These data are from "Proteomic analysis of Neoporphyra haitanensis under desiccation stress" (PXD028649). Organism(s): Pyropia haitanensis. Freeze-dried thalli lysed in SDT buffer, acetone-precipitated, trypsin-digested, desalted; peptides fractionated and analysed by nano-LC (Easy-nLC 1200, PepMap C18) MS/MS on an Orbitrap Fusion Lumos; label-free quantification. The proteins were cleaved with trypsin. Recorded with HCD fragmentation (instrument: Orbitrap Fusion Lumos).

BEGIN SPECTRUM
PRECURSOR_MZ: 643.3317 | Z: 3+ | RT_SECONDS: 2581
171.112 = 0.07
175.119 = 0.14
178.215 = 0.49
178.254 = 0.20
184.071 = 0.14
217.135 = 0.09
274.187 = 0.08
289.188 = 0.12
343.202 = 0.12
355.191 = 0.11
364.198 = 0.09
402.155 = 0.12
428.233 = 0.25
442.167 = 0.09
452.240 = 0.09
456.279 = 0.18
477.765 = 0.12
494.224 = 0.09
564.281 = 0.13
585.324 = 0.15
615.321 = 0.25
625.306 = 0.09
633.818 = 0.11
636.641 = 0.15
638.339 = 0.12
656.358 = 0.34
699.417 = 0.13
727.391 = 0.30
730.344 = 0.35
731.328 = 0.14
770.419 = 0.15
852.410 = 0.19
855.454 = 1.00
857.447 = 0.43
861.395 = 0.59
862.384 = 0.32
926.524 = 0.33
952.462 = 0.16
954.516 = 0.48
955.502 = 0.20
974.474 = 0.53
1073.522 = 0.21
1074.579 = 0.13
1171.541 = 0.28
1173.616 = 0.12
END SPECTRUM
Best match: VMRPATAQVLMDYYAAK (99%)
Modifications: none; Chemical formula: C86H138N22O24S2; Error: +1.9 ppm; Matched intensity: 52%
Fragment assignments:
855.454 b8
861.395 y7
974.474 y8
954.516 b9
730.344 y6
656.358 b6
926.524 a9
727.391 b7
428.233 b8++
615.321 y5
1073.522 y9
477.765 b9++
638.339 b6-H2O
289.188 y3
355.191 b7-H2O++
364.198 b7++